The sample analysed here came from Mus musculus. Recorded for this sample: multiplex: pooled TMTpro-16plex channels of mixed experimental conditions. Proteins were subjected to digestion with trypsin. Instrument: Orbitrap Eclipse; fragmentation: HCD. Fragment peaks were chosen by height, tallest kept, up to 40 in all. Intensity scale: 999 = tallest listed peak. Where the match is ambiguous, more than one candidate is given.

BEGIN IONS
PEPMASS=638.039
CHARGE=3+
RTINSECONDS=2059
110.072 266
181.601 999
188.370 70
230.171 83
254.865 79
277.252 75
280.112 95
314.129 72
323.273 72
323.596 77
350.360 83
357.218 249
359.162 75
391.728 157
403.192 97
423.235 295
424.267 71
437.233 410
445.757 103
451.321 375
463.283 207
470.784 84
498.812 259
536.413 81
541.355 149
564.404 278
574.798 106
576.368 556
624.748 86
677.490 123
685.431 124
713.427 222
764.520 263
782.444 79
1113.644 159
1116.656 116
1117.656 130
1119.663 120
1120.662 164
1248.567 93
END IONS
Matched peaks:
- y1 +K[+304.2071], 451.32
- y2 +I, 564.40
- y3 +I, 677.49
- y4 +S, 764.52
- b2 +[+304.2071]-GT, 463.28
- b3 +L, 576.37
- b4 +H, 713.43
- b4++, 357.22
- b5++ +C[+57.0215], 437.23
- b7++ +FQ, 574.80
- a4, 685.43
- H immonium, 110.07
Proposed peptides:
1. [+304.2071]-GTLHC[+57.0215]FQSIIK[+304.2071]	99%
Mods: a TMTpro tag on the N-terminus, carbamidomethylation on C5 and a TMTpro tag on K11
Molecular formula: C74[13C]14H144N18[15N]4O22S
Calculated monoisotopic mass: 1911.0897 Da
Explained intensity: 44%
Bonds covered: 8 of 10
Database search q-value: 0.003
Protein: Mitochondrial basic amino acids transporter (Slc25a29, Q8BL03)
Residues: 41-51
Residues the ladder does not order: G1-T2, F6-Q7